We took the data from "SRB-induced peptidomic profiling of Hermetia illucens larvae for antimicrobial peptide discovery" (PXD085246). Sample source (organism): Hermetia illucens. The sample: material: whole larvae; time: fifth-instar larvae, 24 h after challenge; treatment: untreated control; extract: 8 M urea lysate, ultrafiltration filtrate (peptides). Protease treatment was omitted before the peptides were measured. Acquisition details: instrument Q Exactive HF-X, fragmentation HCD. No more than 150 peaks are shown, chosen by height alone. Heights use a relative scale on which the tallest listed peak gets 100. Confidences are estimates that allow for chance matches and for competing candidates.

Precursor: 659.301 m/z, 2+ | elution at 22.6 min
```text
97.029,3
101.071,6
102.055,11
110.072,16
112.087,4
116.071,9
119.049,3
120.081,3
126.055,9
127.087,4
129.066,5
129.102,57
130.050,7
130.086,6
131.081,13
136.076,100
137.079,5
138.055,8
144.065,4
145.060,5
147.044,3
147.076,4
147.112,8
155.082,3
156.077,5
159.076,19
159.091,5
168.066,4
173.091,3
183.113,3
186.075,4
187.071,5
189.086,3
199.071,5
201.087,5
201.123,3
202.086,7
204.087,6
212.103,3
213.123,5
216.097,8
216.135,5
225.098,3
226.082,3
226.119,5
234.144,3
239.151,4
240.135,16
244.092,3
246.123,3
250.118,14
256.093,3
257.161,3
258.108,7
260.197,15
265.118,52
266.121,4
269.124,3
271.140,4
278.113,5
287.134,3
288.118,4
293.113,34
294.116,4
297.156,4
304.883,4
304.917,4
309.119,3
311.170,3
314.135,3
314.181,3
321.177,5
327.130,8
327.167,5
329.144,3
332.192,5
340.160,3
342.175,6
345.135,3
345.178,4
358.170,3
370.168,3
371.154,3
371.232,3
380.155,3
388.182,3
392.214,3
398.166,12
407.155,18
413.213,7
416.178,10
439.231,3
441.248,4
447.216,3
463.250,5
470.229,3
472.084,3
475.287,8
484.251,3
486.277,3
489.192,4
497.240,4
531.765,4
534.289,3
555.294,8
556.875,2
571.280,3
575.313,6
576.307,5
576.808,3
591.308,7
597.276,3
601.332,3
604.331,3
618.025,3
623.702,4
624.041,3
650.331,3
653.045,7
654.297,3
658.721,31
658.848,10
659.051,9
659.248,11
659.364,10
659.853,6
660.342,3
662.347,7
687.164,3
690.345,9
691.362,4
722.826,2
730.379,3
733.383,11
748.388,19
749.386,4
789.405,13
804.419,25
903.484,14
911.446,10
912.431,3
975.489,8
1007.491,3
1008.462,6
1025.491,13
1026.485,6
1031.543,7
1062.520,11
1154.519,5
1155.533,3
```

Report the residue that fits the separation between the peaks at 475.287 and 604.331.
The residue mass of glutamate (E) is 129.043, which matches the gap of 129.044.

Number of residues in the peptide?
11 residues long.

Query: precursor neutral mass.
1316.587 Da, calculated as (m/z − 1.00728) × 2.

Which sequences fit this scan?
1. YENYGSESQKL [0.99]

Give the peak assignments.
101.071 [imm(Q)], 102.055 [imm(E)], 136.076 [imm(Y)], 137.079 [imm(Y) 13C], 260.197 [y2], 265.118 [a2], 266.121 [a2 13C], 293.113 [b2], 294.116 [b2 13C], 371.232 [y3-NH3], 407.155 [b3], 475.287 [y4], 604.331 [y5], 691.362 [y6], 730.379 [y7-H2O], 748.388 [y7], 749.386 [y7 13C], 911.446 [y8], 1008.462 [y9-NH3], 1025.491 [y9]